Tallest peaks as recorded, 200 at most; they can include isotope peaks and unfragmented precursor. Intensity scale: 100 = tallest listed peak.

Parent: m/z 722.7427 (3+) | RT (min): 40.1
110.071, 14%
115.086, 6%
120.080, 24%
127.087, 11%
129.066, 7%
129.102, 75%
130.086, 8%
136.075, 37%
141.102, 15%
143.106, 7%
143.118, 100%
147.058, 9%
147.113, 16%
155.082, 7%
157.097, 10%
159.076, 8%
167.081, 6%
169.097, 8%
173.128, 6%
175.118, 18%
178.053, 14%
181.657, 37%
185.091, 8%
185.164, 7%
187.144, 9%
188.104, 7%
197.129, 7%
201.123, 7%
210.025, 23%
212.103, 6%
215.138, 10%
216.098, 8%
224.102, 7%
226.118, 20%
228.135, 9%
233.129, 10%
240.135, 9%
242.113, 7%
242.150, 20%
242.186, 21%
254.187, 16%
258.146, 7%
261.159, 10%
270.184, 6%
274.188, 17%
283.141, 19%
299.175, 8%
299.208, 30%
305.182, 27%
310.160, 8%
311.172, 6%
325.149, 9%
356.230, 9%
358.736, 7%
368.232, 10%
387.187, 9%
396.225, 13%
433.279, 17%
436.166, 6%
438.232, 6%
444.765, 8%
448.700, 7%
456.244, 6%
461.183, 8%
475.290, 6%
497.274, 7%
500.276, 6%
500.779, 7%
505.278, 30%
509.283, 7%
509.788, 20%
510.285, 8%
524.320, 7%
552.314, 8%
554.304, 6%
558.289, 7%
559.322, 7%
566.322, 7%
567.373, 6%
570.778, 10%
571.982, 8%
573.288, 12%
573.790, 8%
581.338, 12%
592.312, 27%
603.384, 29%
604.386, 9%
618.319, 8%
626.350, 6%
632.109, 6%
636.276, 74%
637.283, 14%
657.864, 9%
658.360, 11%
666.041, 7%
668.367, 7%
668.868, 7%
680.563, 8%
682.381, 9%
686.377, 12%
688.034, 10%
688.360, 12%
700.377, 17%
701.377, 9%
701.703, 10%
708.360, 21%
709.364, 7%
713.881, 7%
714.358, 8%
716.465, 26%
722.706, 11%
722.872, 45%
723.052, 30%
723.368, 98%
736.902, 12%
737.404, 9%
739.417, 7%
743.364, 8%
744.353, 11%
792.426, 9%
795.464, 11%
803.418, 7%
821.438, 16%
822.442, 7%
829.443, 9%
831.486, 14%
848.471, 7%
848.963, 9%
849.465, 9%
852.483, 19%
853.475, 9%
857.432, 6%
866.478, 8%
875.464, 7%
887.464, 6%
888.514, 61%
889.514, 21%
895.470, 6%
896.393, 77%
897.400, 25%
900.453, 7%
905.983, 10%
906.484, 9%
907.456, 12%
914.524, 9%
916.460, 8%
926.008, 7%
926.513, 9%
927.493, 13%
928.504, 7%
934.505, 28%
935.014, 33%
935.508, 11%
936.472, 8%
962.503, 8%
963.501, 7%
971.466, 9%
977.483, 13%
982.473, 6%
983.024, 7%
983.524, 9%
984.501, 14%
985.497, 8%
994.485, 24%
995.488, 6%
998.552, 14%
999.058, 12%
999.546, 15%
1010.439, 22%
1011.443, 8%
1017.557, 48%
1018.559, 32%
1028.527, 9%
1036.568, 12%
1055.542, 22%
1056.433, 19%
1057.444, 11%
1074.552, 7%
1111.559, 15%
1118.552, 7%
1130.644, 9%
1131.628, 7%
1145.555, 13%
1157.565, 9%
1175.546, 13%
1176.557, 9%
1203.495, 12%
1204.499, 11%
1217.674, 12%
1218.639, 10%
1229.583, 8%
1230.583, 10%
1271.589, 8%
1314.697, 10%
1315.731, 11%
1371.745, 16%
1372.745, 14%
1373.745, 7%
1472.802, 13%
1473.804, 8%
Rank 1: [Carbamidomethyl]-LKGPQITGPSLEGDLGLKGTK (confidence 80%); alternatively LK[Carbamidomethyl]GPQITGPSLEGDLGLKGTK (confidence 5%)
Positional isomers that this scan does not fully resolve.
Peaks accounted for under the best match:
m/z 147.113: y1
m/z 305.182: y3
m/z 433.279: y4
m/z 603.384: y6
m/z 716.465: y7
m/z 358.736: y7++
m/z 831.486: y8
m/z 888.514: y9
m/z 444.765: y9++
m/z 1017.557: y10
m/z 509.283: y10++
m/z 1130.644: y11
m/z 1217.674: y12
m/z 657.864: y13++
m/z 1371.745: y14
m/z 686.377: y14++
m/z 1472.802: y15
m/z 736.902: y15++
m/z 905.983: y18++
m/z 934.505: y19++
m/z 998.552: y20++
m/z 666.041: y20+++
m/z 299.208: b2
m/z 356.230: b3
m/z 581.338: b5
m/z 795.464: b7
m/z 852.483: b8
m/z 1036.568: b10
m/z 668.367: b13++
m/z 129.102: y1-H2O
m/z 130.086: y1-NH3
m/z 999.546: y10-H2O
m/z 500.276: y10-H2O++
m/z 848.471: y17-H2O++
m/z 848.963: y17-NH3++
m/z 926.008: y19-NH3++
m/z 141.102: b2-H2O++
m/z 509.788: b10-H2O++
m/z 566.322: b11-H2O++
m/z 143.118: a1
m/z 224.102: internal GPS-H2O
m/z 242.113: internal GPS
m/z 283.141: internal GPQ
m/z 387.187: internal SLEG
m/z 396.225: internal GPQI
m/z 497.274: internal PQITG
m/z 500.779: y10-H2O++ M+1
m/z 510.285: b10-H2O++ M+1
m/z 604.386: y6 M+1
m/z 658.360: y13++ M+1
m/z 668.868: b13++ M+1
m/z 737.404: y15++ M+1
m/z 849.465: y17-NH3++ M+1
m/z 889.514: y9 M+1
m/z 906.484: y18++ M+1
m/z 926.513: y19-NH3++ M+1
m/z 935.014: y19++ M+1
m/z 935.508: y19++ M+2
m/z 999.058: y20++ M+1
m/z 1018.559: y10 M+1
m/z 1372.745: y14 M+1
m/z 1373.745: y14 M+2
m/z 1473.804: y15 M+1

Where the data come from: Taxonomy: Mus musculus. Recorded for this sample: material: keratinocytes; genotype: Cre-inducible TurboID-MAP3K1 transgenic. Protease for the digest: trypsin. MS instrument: Orbitrap Eclipse | fragmentation: HCD.